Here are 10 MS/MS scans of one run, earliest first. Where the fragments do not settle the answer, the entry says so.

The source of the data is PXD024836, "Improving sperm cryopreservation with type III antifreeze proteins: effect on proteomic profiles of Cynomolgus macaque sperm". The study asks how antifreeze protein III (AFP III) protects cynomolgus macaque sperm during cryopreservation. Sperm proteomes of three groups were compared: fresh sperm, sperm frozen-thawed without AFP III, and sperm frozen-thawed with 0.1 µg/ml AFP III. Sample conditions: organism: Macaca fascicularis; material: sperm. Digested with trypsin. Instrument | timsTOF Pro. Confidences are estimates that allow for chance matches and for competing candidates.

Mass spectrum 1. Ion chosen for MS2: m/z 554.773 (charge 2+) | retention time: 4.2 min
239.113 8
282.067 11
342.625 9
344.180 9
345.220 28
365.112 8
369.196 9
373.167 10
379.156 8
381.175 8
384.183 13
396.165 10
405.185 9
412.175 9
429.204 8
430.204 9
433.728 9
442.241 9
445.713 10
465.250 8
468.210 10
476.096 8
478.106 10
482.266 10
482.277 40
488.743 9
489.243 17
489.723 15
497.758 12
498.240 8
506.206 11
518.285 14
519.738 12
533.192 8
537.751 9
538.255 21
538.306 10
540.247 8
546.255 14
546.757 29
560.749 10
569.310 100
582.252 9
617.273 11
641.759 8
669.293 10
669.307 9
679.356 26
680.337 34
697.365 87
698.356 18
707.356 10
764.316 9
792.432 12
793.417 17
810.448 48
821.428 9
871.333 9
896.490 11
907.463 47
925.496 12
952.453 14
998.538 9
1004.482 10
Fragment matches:
m/z 282.067: b3-NH3
m/z 345.220: y3
m/z 384.183: a4
m/z 412.175: b4
m/z 465.250: y4-NH3
m/z 482.277: y4
m/z 488.743: y9-H2O++
m/z 489.243: y9-NH3++
m/z 546.255: prec-NH3++
m/z 569.310: y5
m/z 679.356: y6-H2O
m/z 680.337: y6-NH3
m/z 697.365: y6
m/z 764.316: b7
m/z 792.432: y7-H2O
m/z 793.417: y7-NH3
m/z 810.448: y7
m/z 907.463: y8
Matches:
1. NSN(-nh3)LQSHGIR (medium)

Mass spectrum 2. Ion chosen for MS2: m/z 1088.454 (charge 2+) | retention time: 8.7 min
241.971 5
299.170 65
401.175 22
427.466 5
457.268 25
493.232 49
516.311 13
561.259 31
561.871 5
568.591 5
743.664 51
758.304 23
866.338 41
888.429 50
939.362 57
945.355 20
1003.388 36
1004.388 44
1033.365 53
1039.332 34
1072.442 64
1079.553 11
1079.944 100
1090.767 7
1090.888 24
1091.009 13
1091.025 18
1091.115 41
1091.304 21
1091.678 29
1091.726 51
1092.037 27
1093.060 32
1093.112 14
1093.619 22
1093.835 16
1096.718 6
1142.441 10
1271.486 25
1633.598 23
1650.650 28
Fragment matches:
m/z 299.170: b3
m/z 866.338: y7
m/z 1003.388: y8
m/z 1004.388: y8 isotope
m/z 1079.944: prec-NH3++
m/z 1633.598: y13-NH3
m/z 1650.650: y13
Matches:
1. IGQVQSYMEHHC(cam)NNSTDR (low)

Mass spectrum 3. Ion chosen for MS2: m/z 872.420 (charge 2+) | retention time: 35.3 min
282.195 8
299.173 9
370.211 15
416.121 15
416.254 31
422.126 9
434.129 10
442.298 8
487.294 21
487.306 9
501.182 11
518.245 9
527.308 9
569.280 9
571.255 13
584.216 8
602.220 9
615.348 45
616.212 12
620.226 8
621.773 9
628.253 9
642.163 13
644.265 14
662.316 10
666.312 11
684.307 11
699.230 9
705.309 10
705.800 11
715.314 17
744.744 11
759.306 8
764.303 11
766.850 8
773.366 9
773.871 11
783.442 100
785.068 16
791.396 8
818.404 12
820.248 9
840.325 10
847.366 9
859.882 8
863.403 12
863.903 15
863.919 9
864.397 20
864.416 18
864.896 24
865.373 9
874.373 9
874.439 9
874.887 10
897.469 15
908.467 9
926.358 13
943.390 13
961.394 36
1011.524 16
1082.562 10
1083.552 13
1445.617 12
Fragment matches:
m/z 416.254: y3
m/z 434.129: int(DC(cam)SA)
m/z 487.294: y4
m/z 615.348: y5
m/z 644.265: b6-H2O
m/z 783.442: y7
m/z 863.403: prec-H2O++
m/z 863.903: prec-NH3++
m/z 864.397: prec-NH3++ isotope
m/z 864.896: prec-NH3++ 2nd isotope
m/z 897.469: y8
m/z 943.390: b9-H2O
m/z 961.394: b9
m/z 1011.524: y9
m/z 1082.562: y10
Matches:
1. LSVDC(cam)SANNPAQAQLR (fairly high)
Mods: carbamidomethylation on C5
Share of listed intensity explained: 43%
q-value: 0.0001
Residues the ladder does not order: L1-S6, P10-A11, Q14-R16

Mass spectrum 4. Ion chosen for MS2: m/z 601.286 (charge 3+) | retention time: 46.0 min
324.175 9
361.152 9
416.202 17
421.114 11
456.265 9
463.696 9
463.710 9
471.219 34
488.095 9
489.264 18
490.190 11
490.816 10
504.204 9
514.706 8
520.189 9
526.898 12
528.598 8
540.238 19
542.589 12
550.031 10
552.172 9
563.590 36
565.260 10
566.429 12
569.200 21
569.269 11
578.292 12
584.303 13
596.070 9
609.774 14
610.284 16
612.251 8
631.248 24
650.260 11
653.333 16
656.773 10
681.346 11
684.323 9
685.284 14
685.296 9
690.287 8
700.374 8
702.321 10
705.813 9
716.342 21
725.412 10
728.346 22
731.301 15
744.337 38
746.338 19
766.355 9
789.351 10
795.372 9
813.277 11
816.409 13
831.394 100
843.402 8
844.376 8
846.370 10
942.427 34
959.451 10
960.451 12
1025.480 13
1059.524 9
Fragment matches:
m/z 416.202: y7++
m/z 421.114: int(MEC(cam))
m/z 471.219: y8-H2O++
m/z 489.264: y4
m/z 563.590: y14+++
m/z 584.303: b5
m/z 609.774: y10++
m/z 631.248: int(PLMEC(cam))
m/z 716.342: a6
m/z 731.301: y12-NH3++
m/z 744.337: b6
m/z 831.394: y7
m/z 843.402: b7
m/z 942.427: y8-NH3
m/z 959.451: y8
Matches:
1. LPLMEC(cam)VQMT(-h2o)QDVQK (very low)

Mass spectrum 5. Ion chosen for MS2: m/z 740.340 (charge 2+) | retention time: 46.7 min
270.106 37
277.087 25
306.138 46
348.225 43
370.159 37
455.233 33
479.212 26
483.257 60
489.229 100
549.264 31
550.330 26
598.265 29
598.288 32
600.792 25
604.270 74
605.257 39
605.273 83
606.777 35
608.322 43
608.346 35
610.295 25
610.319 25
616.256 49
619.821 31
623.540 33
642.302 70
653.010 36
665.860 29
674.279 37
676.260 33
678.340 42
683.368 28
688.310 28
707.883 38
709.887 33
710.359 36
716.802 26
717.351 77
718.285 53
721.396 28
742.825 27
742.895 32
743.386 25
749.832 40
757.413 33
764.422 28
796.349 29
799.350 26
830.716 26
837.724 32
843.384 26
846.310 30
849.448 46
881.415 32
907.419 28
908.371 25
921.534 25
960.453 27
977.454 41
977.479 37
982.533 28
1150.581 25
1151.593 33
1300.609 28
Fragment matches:
m/z 370.159: y3
m/z 604.270: y5
m/z 717.351: y6
m/z 977.479: y8
Matches:
1. ELMEPYIPHYTS (medium)

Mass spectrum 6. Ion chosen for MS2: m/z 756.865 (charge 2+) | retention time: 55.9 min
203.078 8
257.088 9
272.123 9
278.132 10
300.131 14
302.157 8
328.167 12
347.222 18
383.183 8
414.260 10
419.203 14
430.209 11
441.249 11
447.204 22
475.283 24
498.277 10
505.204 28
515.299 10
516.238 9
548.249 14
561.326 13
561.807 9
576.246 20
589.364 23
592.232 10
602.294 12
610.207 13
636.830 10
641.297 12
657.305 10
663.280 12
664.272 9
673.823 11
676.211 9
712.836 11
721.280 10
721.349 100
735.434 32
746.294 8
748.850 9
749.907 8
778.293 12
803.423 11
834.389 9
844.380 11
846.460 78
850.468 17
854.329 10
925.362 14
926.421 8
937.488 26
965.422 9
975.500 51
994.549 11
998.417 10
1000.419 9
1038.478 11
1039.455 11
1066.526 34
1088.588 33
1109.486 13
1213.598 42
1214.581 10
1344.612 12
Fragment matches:
m/z 300.131: b3
m/z 347.222: y3
m/z 447.204: b4
m/z 475.283: y4
m/z 505.204: int(PMFE)
m/z 548.249: a5
m/z 576.246: b5
m/z 663.280: b6
m/z 712.836: y12-NH3++
m/z 721.349: y12++
m/z 735.434: y6
m/z 778.293: b7
m/z 850.468: y7
m/z 925.362: b8
m/z 937.488: y8
m/z 1038.478: b9
m/z 1066.526: y9
m/z 1213.598: y10
m/z 1344.612: y11
Matches:
1. APMFESDFIQISK (high)
Mods: none
Share of listed intensity explained: 43%
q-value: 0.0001
Residues the ladder does not order: I11-K13

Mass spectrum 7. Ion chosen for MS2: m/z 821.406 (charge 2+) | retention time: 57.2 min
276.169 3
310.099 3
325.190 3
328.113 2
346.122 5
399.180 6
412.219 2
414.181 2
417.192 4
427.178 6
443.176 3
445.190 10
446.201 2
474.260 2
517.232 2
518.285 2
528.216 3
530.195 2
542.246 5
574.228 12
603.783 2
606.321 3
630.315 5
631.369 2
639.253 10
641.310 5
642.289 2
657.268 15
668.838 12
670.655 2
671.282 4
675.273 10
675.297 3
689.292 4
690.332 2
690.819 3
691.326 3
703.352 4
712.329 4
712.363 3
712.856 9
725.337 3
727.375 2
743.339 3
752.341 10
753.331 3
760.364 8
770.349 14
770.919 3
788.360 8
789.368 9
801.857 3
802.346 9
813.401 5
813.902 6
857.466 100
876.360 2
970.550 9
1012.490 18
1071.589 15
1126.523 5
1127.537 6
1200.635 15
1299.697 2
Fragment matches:
m/z 276.169: y2-H2O
m/z 630.315: b6
m/z 668.838: y11++
m/z 703.352: y12-H2O++
m/z 712.363: y12++
m/z 727.375: b7
m/z 802.346: y6
m/z 1012.490: y8
m/z 1126.523: y9
m/z 1127.537: y9 isotope
Matches:
1. FASPINPLYDTEFK (medium)

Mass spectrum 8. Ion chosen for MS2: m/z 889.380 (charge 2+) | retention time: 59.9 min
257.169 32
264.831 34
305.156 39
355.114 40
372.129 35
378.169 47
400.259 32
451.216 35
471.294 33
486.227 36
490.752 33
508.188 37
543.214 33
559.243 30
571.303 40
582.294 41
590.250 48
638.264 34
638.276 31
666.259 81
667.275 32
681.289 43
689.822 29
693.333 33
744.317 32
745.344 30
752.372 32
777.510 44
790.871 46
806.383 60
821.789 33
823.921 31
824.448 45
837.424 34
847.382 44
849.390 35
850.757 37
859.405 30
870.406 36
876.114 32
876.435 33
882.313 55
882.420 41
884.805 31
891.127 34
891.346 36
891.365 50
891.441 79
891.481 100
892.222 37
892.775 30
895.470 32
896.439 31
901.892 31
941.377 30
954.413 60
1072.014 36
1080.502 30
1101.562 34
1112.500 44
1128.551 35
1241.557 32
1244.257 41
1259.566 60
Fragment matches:
m/z 372.129: b4
m/z 638.276: a6
m/z 666.259: b6
m/z 1112.500: y10
m/z 1241.557: y11-H2O
m/z 1259.566: y11
Matches:
1. PGGC(cam)FFASDDSFAMIR (low)

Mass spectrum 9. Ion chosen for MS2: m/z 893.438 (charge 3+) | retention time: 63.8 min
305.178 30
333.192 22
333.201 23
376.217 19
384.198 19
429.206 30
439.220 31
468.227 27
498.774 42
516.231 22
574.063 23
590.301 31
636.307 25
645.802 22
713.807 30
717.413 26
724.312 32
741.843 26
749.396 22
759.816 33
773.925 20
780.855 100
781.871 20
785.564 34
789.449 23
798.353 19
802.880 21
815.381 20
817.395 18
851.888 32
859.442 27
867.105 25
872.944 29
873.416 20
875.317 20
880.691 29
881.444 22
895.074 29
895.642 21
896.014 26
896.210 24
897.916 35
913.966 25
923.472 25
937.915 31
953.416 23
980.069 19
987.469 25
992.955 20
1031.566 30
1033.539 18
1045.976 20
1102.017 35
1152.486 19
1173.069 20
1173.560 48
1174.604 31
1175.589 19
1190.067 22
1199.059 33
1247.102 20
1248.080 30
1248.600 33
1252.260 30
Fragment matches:
m/z 305.178: y3
m/z 333.192: b3
m/z 376.217: y4
m/z 717.413: y7
m/z 724.312: b12++
m/z 749.396: y15++
m/z 780.855: b13++
m/z 817.395: b7-H2O
m/z 851.888: b15++
m/z 872.944: y17++
m/z 913.966: y18-NH3++
m/z 1045.976: b19++
m/z 1173.560: y22++
m/z 1247.102: y23++
Matches:
1. GKFEELMVC(cam)SHEIAASTAQ(deam)LVAASK (low)

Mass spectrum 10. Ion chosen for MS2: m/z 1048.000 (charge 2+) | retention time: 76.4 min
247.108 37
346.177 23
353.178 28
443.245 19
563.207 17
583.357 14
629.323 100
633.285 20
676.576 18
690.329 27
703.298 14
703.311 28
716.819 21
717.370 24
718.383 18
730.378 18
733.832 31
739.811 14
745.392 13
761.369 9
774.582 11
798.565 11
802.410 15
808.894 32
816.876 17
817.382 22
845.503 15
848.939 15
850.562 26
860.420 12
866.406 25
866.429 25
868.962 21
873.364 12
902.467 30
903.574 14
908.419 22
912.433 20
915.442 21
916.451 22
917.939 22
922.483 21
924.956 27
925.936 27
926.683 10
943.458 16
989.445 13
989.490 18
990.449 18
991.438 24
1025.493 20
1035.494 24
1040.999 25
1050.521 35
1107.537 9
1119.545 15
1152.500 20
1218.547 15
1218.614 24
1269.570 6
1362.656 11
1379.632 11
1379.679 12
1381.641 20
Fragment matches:
m/z 247.108: y2
m/z 346.177: y3
m/z 629.323: y6
m/z 633.285: b6
m/z 860.420: b8
m/z 989.445: b9
m/z 1152.500: b10
m/z 1218.547: y11-NH3
m/z 1379.632: b12
Matches:
1. TVMETALNEYNLSPSVVPM (fairly high)
Mods: none
Share of listed intensity explained: 19%
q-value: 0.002
Residues the ladder does not order: T1-A6, L7-N8, N11-L12, P14-V16, P18-M19